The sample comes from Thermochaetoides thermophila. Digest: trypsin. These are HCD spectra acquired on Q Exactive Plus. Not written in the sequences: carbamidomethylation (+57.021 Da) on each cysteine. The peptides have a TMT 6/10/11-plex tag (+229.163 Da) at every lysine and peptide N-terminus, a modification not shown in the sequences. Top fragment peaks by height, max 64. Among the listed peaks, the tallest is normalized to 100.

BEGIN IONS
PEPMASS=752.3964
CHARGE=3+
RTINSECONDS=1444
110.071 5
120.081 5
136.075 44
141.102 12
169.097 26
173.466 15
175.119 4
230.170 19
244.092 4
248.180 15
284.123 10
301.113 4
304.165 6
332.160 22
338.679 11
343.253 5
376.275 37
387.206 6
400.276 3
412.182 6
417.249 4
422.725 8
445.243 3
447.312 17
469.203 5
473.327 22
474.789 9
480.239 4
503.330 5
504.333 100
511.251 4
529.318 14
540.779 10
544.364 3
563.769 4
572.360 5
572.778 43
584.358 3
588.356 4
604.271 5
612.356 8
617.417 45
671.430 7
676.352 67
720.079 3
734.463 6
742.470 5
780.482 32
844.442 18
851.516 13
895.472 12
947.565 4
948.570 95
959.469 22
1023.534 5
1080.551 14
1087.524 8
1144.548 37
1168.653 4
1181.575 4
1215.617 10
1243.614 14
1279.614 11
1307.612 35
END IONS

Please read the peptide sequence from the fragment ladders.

The precursor sits at m/z 752.3964 with charge 3+, so the neutral mass is 2254.167 Da.

Start at 19.018 (water plus a proton) and follow the y series from the C-terminus:
y1 376.275: +357.257 = K(+229.16)
y2 447.312: +71.037 = A
y3 504.333: +57.021 = G
y4 617.417: +113.084 = L/I
y5 780.482: +163.065 = Y
y6 851.516: +71.034 = A
y7 948.570: +97.054 = P
y9 1168.653: +220.083 = a gap that may be G + Y (this step gives no order)
Spacing between the final y ion and MH+: 1086.52 = an unresolved gap

The b-ion series, read from the N-terminus, with a start of 1.007 (one proton):
b1 343.253: +342.246 = L/I with the terminal +229.16
b2 400.276: +57.023 = G
b3 529.318: +129.042 = E
b4 676.352: +147.034 = M(+15.99)
b6 844.442: +168.090 = a gap that may be A + P (this step gives no order)
b7 959.469: +115.027 = D
b8 1087.524: +128.055 = Q
b9 1144.548: +57.024 = G
b10 1307.612: +163.064 = Y

Together the steps give LGEM(ox)[gap 168.090]DQGYPAYLGAK, with each open stretch written as its mass. Each L may be isoleucine.

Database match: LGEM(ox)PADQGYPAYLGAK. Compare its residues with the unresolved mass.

PA accounts for the 168.090 gap (calc. 168.090).
Peptide mass: 2254.171 Da (calculated).

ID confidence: high, 99%
Ion assignments: 504.333: y3 | 948.570: y7 | 676.352: b4 | 617.417: y4 | 136.075: immonium Y | 1144.548: b9 | 376.275: y1 | 1307.612: b10 | 780.482: y5 | 169.097: internal-PA | 332.160: internal-YPA | 959.469: b7 | 230.170: cleaved tag | 844.442: b6 | 447.312: y2 | 1243.614: b10-64 | 1080.551: b9-64 | 529.318: b3 | 851.516: y6 | 895.472: b7-64 | 141.102: internal-PA-28 | 1279.614: a10 | 284.123: internal-PAD | 474.789: y7(2+) | 1087.524: b8 | 612.356: b4-64 | 412.182: internal-PADQ | 1023.534: b8-64 | 469.203: internal-PADQG | 343.253: b1 | 301.113: internal-DQG | 1168.653: y9 | 244.092: internal-DQ | 400.276: b2 | 445.243: internal-PAYL